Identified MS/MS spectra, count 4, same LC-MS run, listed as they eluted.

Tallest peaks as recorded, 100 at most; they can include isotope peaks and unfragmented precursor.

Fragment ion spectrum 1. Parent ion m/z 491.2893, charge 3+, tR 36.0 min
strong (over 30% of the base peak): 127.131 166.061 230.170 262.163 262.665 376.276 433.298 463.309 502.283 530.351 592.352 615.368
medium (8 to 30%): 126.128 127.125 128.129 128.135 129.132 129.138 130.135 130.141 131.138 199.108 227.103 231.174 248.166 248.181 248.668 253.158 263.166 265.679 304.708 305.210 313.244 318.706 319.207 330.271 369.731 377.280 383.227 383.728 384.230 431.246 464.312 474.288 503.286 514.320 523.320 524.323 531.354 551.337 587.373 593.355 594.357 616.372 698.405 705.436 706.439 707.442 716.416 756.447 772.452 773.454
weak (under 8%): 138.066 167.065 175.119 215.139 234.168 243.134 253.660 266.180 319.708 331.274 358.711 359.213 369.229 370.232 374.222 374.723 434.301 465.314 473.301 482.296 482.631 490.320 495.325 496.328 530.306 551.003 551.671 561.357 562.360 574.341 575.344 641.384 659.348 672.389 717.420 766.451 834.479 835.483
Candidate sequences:
1) [TMT6plex]-SNAITPEPGK[TMT6plex] - confident, 99%
Formula: C59[13C]8H112N14[15N]2O20 | Precursor mass error: +0.9 ppm | Bond coverage: 7 of 9 | Precursor neutral mass: 1470.846 Da
Fragment matches: 376.28 -> y1, 433.30 -> y2, 530.35 -> y3, 265.68 -> y3^2, 756.45 -> y5, 431.25 -> b2, 502.28 -> b3, 615.37 -> b4, 716.42 -> b5, 641.38 -> y4-H2O, 698.41 -> b5-H2O, 474.29 -> a3, 587.37 -> a4, 383.23 -> int AITP, 230.17 -> tag ion, 126.13 -> tag reporter, 127.13 -> tag reporter, 127.13 -> tag reporter, 128.13 -> tag reporter, 128.14 -> tag reporter, 129.13 -> tag reporter, 129.14 -> tag reporter, 130.14 -> tag reporter, 130.14 -> tag reporter, 131.14 -> tag reporter, 231.17 -> tag ion+i, 266.18 -> y3^2+i, 377.28 -> y1+i, 434.30 -> y2+i, 503.29 -> b3+i, 531.35 -> y3+i, 616.37 -> b4+i, 717.42 -> b5+i

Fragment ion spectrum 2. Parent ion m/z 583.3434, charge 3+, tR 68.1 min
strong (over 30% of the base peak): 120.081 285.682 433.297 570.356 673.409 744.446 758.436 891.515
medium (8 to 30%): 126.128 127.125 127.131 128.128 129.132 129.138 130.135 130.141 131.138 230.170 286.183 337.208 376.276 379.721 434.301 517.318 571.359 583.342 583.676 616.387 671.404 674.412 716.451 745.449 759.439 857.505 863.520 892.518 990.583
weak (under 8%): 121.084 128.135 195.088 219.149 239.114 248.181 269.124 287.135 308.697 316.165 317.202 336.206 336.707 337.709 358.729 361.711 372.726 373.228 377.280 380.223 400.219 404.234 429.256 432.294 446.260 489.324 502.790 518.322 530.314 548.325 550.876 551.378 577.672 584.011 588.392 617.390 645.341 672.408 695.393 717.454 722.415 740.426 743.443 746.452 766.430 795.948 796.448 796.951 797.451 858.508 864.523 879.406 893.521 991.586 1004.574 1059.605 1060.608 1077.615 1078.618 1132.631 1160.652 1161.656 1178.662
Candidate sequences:
1) [TMT6plex]-SSLVGAFVSTHGK[TMT6plex] - confident, 99%
Formula: C73[13C]8H132N18[15N]2O22 | Precursor mass error: +2.8 ppm | Bond coverage: 12 of 12 | Precursor neutral mass: 1747.008 Da
Fragment matches: 376.28 -> y1, 433.30 -> y2, 570.36 -> y3, 285.68 -> y3^2, 671.40 -> y4, 336.21 -> y4^2, 758.44 -> y5, 379.72 -> y5^2, 857.51 -> y6, 429.26 -> y6^2, 1004.57 -> y7, 502.79 -> y7^2, 1132.63 -> y9, 317.20 -> b1, 404.23 -> b2, 517.32 -> b3, 616.39 -> b4, 673.41 -> b5, 744.45 -> b6, 891.52 -> b7, 990.58 -> b8, 1077.62 -> b9, 1178.66 -> b10, 740.43 -> y5-H2O, 1059.61 -> b9-H2O, 1160.65 -> b10-H2O, 489.32 -> a3, 588.39 -> a4, 716.45 -> a6, 863.52 -> a7, 583.34 -> precursor^3, 195.09 -> int HG, 239.11 -> int TH, 120.08 -> imm. F, 230.17 -> tag ion, 126.13 -> tag reporter, 127.13 -> tag reporter, 127.13 -> tag reporter, 128.13 -> tag reporter, 128.14 -> tag reporter, 129.13 -> tag reporter, 129.14 -> tag reporter, 130.14 -> tag reporter, 130.14 -> tag reporter, 131.14 -> tag reporter, 121.08 -> imm. F+i, 286.18 -> y3^2+i, 336.71 -> y4^2+i, 377.28 -> y1+i, 380.22 -> y5^2+i, 434.30 -> y2+i, 518.32 -> b3+i, 571.36 -> y3+i, 583.68 -> precursor^3+i, 584.01 -> precursor^3+2i, 617.39 -> b4+i, 672.41 -> y4+i, 674.41 -> b5+i, 717.45 -> a6+i, 745.45 -> b6+i, 746.45 -> b6+2i, 759.44 -> y5+i, 858.51 -> y6+i, 864.52 -> a7+i, 892.52 -> b7+i, 893.52 -> b7+2i, 991.59 -> b8+i, 1060.61 -> b9-H2O+i, 1078.62 -> b9+i, 1161.66 -> b10-H2O+i

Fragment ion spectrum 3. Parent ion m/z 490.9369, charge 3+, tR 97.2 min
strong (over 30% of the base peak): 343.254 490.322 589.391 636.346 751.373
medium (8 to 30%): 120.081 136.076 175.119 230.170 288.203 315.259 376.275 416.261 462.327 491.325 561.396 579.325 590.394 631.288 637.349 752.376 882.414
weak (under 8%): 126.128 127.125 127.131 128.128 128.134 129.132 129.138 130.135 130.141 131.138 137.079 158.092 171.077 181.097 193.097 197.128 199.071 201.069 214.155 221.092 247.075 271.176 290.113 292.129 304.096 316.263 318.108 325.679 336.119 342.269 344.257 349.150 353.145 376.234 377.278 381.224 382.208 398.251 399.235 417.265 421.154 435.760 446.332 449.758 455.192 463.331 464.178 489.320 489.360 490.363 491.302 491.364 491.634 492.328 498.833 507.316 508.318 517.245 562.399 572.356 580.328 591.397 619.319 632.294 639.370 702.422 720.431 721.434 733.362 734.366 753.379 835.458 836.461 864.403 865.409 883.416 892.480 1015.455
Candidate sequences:
1) [TMT6plex]-IFVMDGYQLR - confident, 99%
Formula: C65[13C]4H108N15[15N]O17S | Precursor mass error: -1.0 ppm | Bond coverage: 8 of 9 | Precursor neutral mass: 1469.789 Da
Fragment matches: 175.12 -> y1, 288.20 -> y2, 416.26 -> y3, 579.33 -> y4, 636.35 -> y5, 751.37 -> y6, 882.41 -> y7, 343.25 -> b1, 589.39 -> b3, 720.43 -> b4, 835.46 -> b5, 892.48 -> b6, 158.09 -> y1-NH3, 271.18 -> y2-NH3, 398.25 -> y3-H2O, 399.24 -> y3-NH3, 619.32 -> y5-NH3, 733.36 -> y6-H2O, 864.40 -> y7-H2O, 702.42 -> b4-H2O, 315.26 -> a1, 462.33 -> a2, 561.40 -> a3, 193.10 -> int GY-CO, 221.09 -> int GY, 247.08 -> int MD, 292.13 -> int YQ, 304.10 -> int MDG, 336.12 -> int DGY, 349.15 -> int GYQ, 464.18 -> int DGYQ, 120.08 -> imm. F, 136.08 -> imm. Y, 230.17 -> tag ion, 126.13 -> tag reporter, 127.13 -> tag reporter, 127.13 -> tag reporter, 128.13 -> tag reporter, 128.13 -> tag reporter, 129.13 -> tag reporter, 129.14 -> tag reporter, 130.14 -> tag reporter, 130.14 -> tag reporter, 131.14 -> tag reporter, 137.08 -> imm. Y+i, 316.26 -> a1+i, 344.26 -> b1+i, 417.27 -> y3+i, 463.33 -> a2+i, 562.40 -> a3+i, 580.33 -> y4+i, 590.39 -> b3+i, 591.40 -> b3+2i, 637.35 -> y5+i, 721.43 -> b4+i, 734.37 -> y6-H2O+i, 752.38 -> y6+i, 753.38 -> y6+2i, 836.46 -> b5+i, 865.41 -> y7-H2O+i, 883.42 -> y7+i

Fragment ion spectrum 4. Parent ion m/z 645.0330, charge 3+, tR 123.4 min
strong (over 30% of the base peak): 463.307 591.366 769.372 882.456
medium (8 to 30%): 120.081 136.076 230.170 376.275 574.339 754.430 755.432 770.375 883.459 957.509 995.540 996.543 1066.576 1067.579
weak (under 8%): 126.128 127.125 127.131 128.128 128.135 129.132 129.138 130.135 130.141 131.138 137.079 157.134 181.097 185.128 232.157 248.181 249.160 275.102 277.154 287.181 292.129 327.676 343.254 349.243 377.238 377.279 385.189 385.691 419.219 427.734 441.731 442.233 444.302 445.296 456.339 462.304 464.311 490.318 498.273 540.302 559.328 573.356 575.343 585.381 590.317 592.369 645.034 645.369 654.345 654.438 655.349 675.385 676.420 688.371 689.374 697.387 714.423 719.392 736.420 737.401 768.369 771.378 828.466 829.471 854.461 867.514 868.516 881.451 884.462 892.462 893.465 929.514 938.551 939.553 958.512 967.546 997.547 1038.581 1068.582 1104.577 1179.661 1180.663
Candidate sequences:
1) [TMT6plex]-FYNDILALYQSK[TMT6plex] - confident, 99%
Formula: C86[13C]8H143N17[15N]2O24 | Precursor mass error: +0.5 ppm | Bond coverage: 11 of 11 | Precursor neutral mass: 1932.077 Da
Fragment matches: 376.28 -> y1, 463.31 -> y2, 232.16 -> y2^2, 591.37 -> y3, 754.43 -> y4, 867.51 -> y5, 938.55 -> y6, 377.24 -> b1, 540.30 -> b2, 654.35 -> b3, 769.37 -> b4, 882.46 -> b5, 995.54 -> b6, 1066.58 -> b7, 1179.66 -> b8, 445.30 -> y2-H2O, 573.36 -> y3-H2O, 574.34 -> y3-NH3, 287.18 -> y3-H2O^2, 736.42 -> y4-H2O, 737.40 -> y4-NH3, 349.24 -> a1, 854.46 -> a5, 967.55 -> a6, 1038.58 -> a7, 645.03 -> precursor^3, 157.13 -> int LA-CO, 185.13 -> int LA, 249.16 -> int LY-CO, 277.15 -> int LY, 292.13 -> int YQ, 120.08 -> imm. F, 136.08 -> imm. Y, 230.17 -> tag ion, 126.13 -> tag reporter, 127.13 -> tag reporter, 127.13 -> tag reporter, 128.13 -> tag reporter, 128.14 -> tag reporter, 129.13 -> tag reporter, 129.14 -> tag reporter, 130.14 -> tag reporter, 130.14 -> tag reporter, 131.14 -> tag reporter, 137.08 -> imm. Y+i, 377.28 -> y1+i, 464.31 -> y2+i, 575.34 -> y3-NH3+i, 592.37 -> y3+i, 645.37 -> precursor^3+i, 655.35 -> b3+i, 755.43 -> y4+i, 770.38 -> b4+i, 771.38 -> b4+2i, 868.52 -> y5+i, 883.46 -> b5+i, 884.46 -> b5+2i, 939.55 -> y6+i, 996.54 -> b6+i, 997.55 -> b6+2i, 1067.58 -> b7+i, 1068.58 -> b7+2i, 1180.66 -> b8+i

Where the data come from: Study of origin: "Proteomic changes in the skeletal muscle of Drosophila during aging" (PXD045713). This sample is of Drosophila melanogaster origin. The sample: run type: fraction series; strain: w1118; material: thorax (skeletal muscle), male; mixed conditions: age 1 week and 8 weeks; fraction: 13. The proteins underwent trypsin digestion. Data were collected with HCD fragmentation on Orbitrap Fusion.